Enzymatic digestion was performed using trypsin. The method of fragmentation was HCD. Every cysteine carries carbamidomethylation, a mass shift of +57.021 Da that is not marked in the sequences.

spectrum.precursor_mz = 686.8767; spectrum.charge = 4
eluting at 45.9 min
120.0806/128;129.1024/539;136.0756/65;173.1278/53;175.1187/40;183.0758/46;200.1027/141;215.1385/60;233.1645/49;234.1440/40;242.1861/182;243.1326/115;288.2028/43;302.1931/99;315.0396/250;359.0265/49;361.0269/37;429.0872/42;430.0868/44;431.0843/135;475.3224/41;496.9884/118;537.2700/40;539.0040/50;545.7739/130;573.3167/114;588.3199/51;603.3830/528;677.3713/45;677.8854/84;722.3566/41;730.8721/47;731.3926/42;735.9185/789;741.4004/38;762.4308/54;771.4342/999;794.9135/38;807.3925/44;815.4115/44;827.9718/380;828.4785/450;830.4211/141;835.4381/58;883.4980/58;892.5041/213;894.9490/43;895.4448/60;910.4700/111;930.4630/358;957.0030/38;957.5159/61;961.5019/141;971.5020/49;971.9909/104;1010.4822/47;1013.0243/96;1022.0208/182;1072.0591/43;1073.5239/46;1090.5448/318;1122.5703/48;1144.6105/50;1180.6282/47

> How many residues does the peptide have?
25 residues long.

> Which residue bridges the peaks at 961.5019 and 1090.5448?
Spacing 129.0429 -> glutamate (E), residue mass 129.0426.

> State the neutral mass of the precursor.
Result 2743.478 Da; calc: (m/z − 1.00728) × 4.

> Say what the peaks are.
120.08 [immonium F]; 129.10 [y(1)-H2O]; 215.14 [int(EL-CO)]; 234.14 [y(2)]; 242.19 [b(2)]; 243.13 [int(EL)]; 302.19 [y(6)^2]; 475.32 [y(4)]; 537.27 [b(9)-NH3^2]; 545.77 [b(9)^2]; 603.38 [y(6)]; 677.37 [y(13)-H2O^2]; 735.92 [y(14)^2]; 762.43 [y(15)-H2O^2]; 771.43 [y(15)^2]; 827.97 [y(16)^2]; 828.48 [y(16)^2 M+1]; 883.50 [y(17)-H2O^2]; 892.50 [y(17)^2]; 957.00 [y(18)^2]; 961.50 [b(8)]; 971.50 [b(17)^2]; 1013.02 [b(18)-H2O^2]; 1022.02 [b(18)^2]; 1073.52 [b(9)-NH3]; 1090.54 [b(9)]; 1144.61 [y(11)]

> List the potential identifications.
LKFLNDTEELAVARPEDTVGALKSK 0.99

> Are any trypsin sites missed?
Missed after K2 and K23; count 2.

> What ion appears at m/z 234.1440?
The ion at m/z 234.1440 is y(2), corresponding to the last 2 residues (SK), charge 1+.

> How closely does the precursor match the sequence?
We calculate m/z 686.8762, so the error is +0.8 ppm.